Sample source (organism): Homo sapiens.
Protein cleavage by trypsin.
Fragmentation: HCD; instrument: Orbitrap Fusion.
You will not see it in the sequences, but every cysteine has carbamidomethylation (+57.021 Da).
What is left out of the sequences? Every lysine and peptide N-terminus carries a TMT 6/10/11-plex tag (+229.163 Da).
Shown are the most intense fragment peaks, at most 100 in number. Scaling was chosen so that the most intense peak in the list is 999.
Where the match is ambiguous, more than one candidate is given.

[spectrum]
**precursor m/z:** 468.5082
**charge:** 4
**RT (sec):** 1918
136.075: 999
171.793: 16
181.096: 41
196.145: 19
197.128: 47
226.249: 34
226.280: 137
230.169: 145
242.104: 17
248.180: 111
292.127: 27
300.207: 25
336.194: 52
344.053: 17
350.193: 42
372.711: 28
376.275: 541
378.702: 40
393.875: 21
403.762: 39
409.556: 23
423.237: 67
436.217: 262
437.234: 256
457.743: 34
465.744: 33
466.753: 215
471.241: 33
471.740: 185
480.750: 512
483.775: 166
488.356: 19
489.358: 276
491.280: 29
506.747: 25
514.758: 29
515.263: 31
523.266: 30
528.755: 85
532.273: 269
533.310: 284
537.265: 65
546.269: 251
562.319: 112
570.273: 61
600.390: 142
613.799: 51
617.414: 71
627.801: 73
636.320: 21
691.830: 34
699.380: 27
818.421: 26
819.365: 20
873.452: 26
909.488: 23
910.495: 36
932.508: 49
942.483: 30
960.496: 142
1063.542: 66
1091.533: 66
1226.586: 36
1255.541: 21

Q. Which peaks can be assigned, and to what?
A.
m/z 136.075: imm. Y
m/z 230.169: cleaved tag
m/z 292.127: int YQ
m/z 372.711: b5++
m/z 376.275: y1+
m/z 437.234: b6++
m/z 471.740: b7-H2O++
m/z 480.750: b7++
m/z 489.358: y2+
m/z 537.265: b8-H2O++
m/z 546.269: b8++
m/z 600.390: y3-NH3+
m/z 617.414: y3+
m/z 627.801: b9++
m/z 691.830: b10++
m/z 873.452: b6+
m/z 942.483: b7-H2O+
m/z 960.496: b7+
m/z 1063.542: a8+
m/z 1091.533: b8+

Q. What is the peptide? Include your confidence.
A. SRAEAESMYQIK (99%)

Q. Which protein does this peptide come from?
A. Keratin, type II cytoskeletal 8 (KRT8, P05787), residues 274 to 285.

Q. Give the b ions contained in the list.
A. b5, b6, b7, b8, b9 and b10.

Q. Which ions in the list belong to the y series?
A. y1, y2 and y3.

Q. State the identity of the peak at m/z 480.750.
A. The ion at m/z 480.750 is b7++, corresponding to the first 7 residues (SRAEAES), charge 2+.